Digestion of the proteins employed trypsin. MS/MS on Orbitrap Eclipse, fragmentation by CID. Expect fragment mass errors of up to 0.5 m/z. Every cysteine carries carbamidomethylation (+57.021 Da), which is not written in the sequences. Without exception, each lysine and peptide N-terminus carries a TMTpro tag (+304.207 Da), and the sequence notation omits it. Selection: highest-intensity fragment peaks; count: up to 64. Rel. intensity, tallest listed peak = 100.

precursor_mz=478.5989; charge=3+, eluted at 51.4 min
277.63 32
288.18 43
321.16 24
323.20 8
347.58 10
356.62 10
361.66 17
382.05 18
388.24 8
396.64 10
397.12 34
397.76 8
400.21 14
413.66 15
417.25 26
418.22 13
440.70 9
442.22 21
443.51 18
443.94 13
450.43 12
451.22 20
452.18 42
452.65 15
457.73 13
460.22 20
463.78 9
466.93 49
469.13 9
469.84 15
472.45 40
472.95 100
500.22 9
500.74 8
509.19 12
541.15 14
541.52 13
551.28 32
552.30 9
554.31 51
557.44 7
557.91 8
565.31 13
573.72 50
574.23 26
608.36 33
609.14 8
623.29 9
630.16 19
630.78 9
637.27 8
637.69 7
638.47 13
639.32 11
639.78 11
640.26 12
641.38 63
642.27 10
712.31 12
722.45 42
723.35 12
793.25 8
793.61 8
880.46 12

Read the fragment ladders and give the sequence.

Precursor m/z 478.5989, charge 3+, neutral mass 1432.775 Da.

Reading from the C-terminal end, the y series starts at water plus a proton (19.018):
y2 288.18: +269.16 = a mass that would fit L/I + R
y3 417.25: +129.07 = E
y4 554.31: +137.06 = H
y5 641.38: +87.07 = S
y6 712.31: +70.93 = A
Whole peptide (MH+) minus the last y ion: 721.47 = a gap, left open

b ladder, starting at 1.007 for a proton, read from the N-terminus:
b1 452.18: +451.17 = F with the terminal +304.21
b2 551.28: +99.10 = V
b3 608.36: +57.08 = G
b4 722.45: +114.09 = N
b5 793.61: +71.16 = A
b6 880.46: +86.85 = S

Putting the steps together: FVGNASHE<269.16>. This is not a full sequence.

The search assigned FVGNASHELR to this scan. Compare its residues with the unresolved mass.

269.16 Da is LR, whose residues add up to 269.185.
Whole peptide: calculated 1432.775 Da, measured 1432.775.

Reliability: high, 99%
Peak labels:
288.18  y2+
417.25  y3+
554.31  y4+
277.63  y4++
641.38  y5+
321.16  y5++
712.31  y6+
356.62  y6++
413.66  y7++
442.22  y8++
452.18  b1+
551.28  b2+
608.36  b3+
722.45  b4+
793.61  b5+
397.12  b5++
880.46  b6+
440.70  b6++
509.19  b7++
573.72  b8++
630.78  b9++
400.21  y3-NH3+
472.95  prec-H2O+++
552.30  b2+ 13C
642.27  y5+ 13C
723.35  b4+ 13C